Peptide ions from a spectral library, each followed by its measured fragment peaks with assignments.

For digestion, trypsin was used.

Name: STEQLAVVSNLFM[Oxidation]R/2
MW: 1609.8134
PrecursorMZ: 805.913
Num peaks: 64
120.081 37 immonium F
127.087 27
129.066 16
129.102 12
130.065 16
136.076 18
143.081 11
147.076 12
159.091 49
161.092 12 a2
171.077 38 b2-18
172.071 11
175.119 42 y1
187.144 12
189.087 18 b2
197.128 13
201.123 8
202.082 12
209.104 13
214.155 8
228.134 10
231.097 11
240.098 38
241.076 15
242.150 18
258.108 40
258.157 12 y2-64
262.151 8
273.119 10
300.119 33 b3-18
313.188 11 int QLA
318.130 15 b3
325.187 9
335.157 18
353.182 29
359.156 15 int TEQ
422.149 25
424.219 10
428.178 13 b4-18
446.190 21 b4
466.239 10
469.222 9 y3
559.270 14 b5
612.300 14 b6-18
630.306 11 b6
632.350 11 y5-64
651.253 11
696.348 8 y5
719.383 56 y6-64
750.327 11
783.381 34 y6
818.451 83 y7-64
820.308 9
882.450 37 y7
915.379 11
917.523 67 y8-64
933.394 10
934.396 11
981.513 28 y8
988.557 100 y9-64
1052.556 43 y9
1101.645 38 y10-64
1165.642 15 y10
1229.707 8 y11-64
Match probability: 99%

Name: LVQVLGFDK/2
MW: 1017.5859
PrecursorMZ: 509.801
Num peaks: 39
120.081 20 immonium F
123.926 8
129.102 17 y1-18
133.085 12
136.076 33
147.112 12 y1
171.114 8 int LG
185.165 100 a2
195.092 7
198.732 8
208.954 26
210.950 18
213.160 33 b2
226.120 10
228.134 18 int VQ
228.928 9
244.129 14 y2-18
257.083 7
257.290 8
262.140 24 y2
302.043 10
306.020 10
320.920 15
341.219 16 b3
395.220 10
409.210 10 y3
413.224 29
436.129 9
448.961 9
449.068 10
464.171 13
465.092 15
466.228 39 y4
579.315 36 y5
653.235 12
678.390 13 y6
789.422 28 y7-17
806.447 14 y7
967.146 10
Match probability: 99%